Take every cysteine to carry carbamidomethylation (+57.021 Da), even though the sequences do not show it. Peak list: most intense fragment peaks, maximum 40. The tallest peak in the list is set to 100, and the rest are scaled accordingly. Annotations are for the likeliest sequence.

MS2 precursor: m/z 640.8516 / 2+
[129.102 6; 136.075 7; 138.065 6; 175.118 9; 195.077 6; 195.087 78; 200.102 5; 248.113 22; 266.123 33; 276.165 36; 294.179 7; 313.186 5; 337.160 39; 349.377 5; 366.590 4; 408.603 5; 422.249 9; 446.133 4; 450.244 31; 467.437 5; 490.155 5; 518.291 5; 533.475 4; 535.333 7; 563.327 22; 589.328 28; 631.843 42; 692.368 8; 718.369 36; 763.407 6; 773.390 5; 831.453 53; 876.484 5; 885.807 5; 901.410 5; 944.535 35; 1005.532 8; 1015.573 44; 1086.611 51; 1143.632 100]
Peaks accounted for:
175.118,y1
276.165,y2
518.291,y4
589.328,y5
718.369,y6
831.453,y7
944.535,y8
1015.573,y9
1086.611,y10
1143.632,y11
195.087,b2
266.123,b3
337.160,b4
450.244,b5
563.327,b6
692.368,b7
763.407,b8
876.484,b9
1005.532,b10
248.113,b3-18
422.249,a5
535.333,a6
631.843,prec-18^2
200.102,int. GAA
313.186,int. GAAL
Best match: HGAALIEAIETR (confident)
PTMs: none
Precursor error: +0.2 ppm
Explained intensity: 90%
Bonds covered: 11 of 11
Source protein: RNA polymerase-binding transcription factor CarD (carD, A0R561)
Location: 14-25
Species: Mycolicibacterium smegmatis
Precursor neutral mass: 1279.689 Da
Peptide ends: one end was not made by the enzyme
Stretches of unproven order: none

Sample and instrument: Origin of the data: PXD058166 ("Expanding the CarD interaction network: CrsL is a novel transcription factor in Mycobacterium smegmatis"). The sample was prepared from Mycolicibacterium smegmatis. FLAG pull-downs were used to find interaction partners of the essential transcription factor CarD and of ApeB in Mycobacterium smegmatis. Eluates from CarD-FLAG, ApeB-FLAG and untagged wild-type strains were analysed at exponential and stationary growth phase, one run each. Recorded for this sample: material: cells; genotype: CarD-FLAG; treatment: anhydrotetracycline induction; dose: 1 ng/mL anhydrotetracycline; time: exponential phase (6 h); medium: Middlebrook 7H9 with 0.2% glycerol and 0.05% Tween 80; extract: anti-FLAG immunoprecipitation eluate. Protease: trypsin. Instrument: Orbitrap Fusion Lumos, HCD.